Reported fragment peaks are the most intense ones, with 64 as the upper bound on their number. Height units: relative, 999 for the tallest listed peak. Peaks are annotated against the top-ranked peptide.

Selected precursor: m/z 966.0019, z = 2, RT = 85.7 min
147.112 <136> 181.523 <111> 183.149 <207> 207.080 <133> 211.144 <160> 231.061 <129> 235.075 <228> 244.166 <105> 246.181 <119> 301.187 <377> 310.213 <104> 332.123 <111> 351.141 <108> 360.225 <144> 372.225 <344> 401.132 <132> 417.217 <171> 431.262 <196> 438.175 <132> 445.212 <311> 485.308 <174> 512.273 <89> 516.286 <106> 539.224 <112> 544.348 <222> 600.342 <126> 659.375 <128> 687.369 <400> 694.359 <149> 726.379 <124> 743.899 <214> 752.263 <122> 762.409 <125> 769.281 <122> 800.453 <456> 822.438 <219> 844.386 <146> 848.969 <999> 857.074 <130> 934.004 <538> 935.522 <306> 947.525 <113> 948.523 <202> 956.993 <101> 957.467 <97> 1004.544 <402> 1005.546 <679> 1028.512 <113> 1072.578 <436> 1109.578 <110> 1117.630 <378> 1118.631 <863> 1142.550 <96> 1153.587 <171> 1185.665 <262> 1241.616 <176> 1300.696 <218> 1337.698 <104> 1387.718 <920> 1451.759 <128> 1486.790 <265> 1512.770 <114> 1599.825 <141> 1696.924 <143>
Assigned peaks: 147.112 y1 +K, 246.181 y2 +V, 360.225 y3 +N, 431.262 y4 +A, 544.348 y5 +I, 659.375 y6 +D, 822.438 y7 +Y, 935.522 y8 +L, 1072.578 y9 +H, 1185.665 y10 +L, 1300.696 y11 +D, 1387.718 y12 +S, 694.359 y12^2+, 1486.790 y13 +V, 743.899 y13^2+, 1696.924 y15 +PL, 848.969 y15^2+, 235.075 b2 +M(ox)S, 332.123 b3 +P, 445.212 b4 +L, 1109.578 b10, 207.080 a2, 417.217 a4, 934.004 precursor-CH4SO^2+, 956.993 precursor-H2O^2+, 183.149 int(PL-CO), 211.144 int(PL), 310.213 int(PLV), 512.273 int(PLVSD)
Sequence: M(ox)SPLVSDLHLYDIANVK
Estimated confidence: near certain
Modified residues: oxidation on M1 | Formula: C86H139N21O27S | Mass error: +1.2 ppm | Intensity explained: 50% | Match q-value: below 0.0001 | Neutral mass: 1929.989 Da

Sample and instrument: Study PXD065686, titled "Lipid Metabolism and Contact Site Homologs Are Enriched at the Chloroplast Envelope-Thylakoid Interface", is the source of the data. The sample was obtained from Lathyrus oleraceus. The sample: material: chloroplast membrane fraction; extract: sucrose gradient membrane fraction, in-gel tryptic digest. Proteins were proteolysed with trypsin. Instrument of acquisition: Orbitrap Eclipse.